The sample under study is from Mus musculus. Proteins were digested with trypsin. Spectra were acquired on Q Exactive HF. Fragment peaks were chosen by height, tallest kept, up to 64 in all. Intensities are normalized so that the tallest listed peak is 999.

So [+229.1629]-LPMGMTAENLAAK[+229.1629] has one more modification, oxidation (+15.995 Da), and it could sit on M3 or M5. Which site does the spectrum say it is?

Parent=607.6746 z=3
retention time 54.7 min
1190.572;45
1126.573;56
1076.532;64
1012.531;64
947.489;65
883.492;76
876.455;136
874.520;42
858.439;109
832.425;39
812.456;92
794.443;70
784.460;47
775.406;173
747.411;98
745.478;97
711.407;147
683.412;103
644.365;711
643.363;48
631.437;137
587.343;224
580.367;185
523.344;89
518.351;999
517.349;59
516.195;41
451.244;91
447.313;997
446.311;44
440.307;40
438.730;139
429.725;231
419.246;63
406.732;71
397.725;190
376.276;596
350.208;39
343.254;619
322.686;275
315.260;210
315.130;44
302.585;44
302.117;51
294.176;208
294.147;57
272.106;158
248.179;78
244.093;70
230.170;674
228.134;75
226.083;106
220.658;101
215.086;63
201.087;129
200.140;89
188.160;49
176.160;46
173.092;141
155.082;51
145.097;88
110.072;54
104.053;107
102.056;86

Agreement with b3+ at 587.343 and b4+ at 644.365 is found for M3 but not for M5. The site of modification is M3; the peptide is [+229.1629]-LPM[+15.9949]GMTAENLAAK[+229.1629].

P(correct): 99%
Peak labels:
  518.351 y3+
  447.313 y2+
  644.365 b4+
  230.170 cleaved tag
  343.254 b1+
  376.276 y1+
  587.343 b3+
  315.260 a1+
  580.367 b4-CH4SO+
  775.406 b5+
  711.407 b5-CH4SO+
  173.092 int. TA
  631.437 y4+
  876.455 b6+
  201.087 int. AE
  858.439 b6-H2O+
  104.053 imm(M)
  226.083 int. EN-H2O
  747.411 a5+
  745.478 y5+
  812.456 b6-CH4SO+
  200.140 int. NL-CO
  523.344 b3-CH4SO+
  145.097 int. TA-CO
  102.056 imm(E)
  883.492 b7-CH4SO+
  228.134 int. NL
  244.093 int. EN
  947.489 b7+
  1076.532 b8+
  1012.531 b8-CH4SO+
  1126.573 b9-CH4SO+
  155.082 int. TA-H2O
  302.117 int. PM[+15.9949]G
  1190.572 b9+
  315.130 int. AEN
  874.520 y6+
  440.307 b2+